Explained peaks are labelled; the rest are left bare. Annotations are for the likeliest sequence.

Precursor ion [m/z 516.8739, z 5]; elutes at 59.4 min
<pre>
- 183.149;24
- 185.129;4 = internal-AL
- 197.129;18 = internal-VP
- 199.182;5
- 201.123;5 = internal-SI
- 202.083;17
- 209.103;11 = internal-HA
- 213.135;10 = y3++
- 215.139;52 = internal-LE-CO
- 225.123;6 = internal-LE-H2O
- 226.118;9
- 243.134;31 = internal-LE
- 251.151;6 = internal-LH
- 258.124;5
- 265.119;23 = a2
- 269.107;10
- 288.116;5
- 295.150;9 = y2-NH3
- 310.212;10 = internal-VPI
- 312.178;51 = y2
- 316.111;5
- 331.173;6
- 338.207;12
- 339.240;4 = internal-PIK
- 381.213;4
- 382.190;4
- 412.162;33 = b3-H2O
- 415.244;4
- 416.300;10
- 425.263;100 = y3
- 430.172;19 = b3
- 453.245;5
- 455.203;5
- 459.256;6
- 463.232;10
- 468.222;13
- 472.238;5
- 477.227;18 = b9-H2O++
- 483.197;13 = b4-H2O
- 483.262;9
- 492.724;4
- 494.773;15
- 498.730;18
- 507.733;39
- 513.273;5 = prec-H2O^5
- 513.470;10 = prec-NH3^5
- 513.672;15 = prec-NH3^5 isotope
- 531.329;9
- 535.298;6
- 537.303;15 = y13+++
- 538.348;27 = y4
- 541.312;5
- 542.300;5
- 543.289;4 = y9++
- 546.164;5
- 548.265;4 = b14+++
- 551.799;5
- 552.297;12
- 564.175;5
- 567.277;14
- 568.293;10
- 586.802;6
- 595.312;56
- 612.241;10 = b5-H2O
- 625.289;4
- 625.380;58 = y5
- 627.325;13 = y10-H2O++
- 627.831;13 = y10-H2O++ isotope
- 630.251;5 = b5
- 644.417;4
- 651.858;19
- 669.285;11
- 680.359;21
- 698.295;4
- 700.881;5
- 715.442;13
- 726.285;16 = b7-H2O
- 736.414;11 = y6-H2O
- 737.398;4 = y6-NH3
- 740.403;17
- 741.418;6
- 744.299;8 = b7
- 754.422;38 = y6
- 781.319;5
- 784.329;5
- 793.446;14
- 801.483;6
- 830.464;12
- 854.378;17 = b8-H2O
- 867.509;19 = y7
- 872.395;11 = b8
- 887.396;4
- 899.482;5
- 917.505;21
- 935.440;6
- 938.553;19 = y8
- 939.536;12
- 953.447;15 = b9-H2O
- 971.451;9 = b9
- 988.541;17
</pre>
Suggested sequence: EYHAEGGKVPIKWM[Oxidation]ALESILHR
Estimated probability: 99%
Calculated mass: 2579.3319 Da; Precursor error: +0.5 ppm; Matched intensity: 56%; From protein: Epidermal growth factor receptor (EGFR, P00533); Residues: 868-889; Species: Homo sapiens; Order not fixed by the main ion series: E1-H3, A4-E5, P10-W13, H21-R22

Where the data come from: Species of origin: Homo sapiens. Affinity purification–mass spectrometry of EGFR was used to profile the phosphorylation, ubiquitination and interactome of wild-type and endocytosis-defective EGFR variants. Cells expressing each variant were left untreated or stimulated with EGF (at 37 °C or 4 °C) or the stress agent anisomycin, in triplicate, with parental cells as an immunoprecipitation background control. Sample conditions: material: cells; genotype: EGFR T1041A; treatment: EGF; extract: EGFR immunoprecipitate; method: AP-MS, Q Exactive. The enzyme used for digestion was trypsin. Note that fragmentation was by HCD.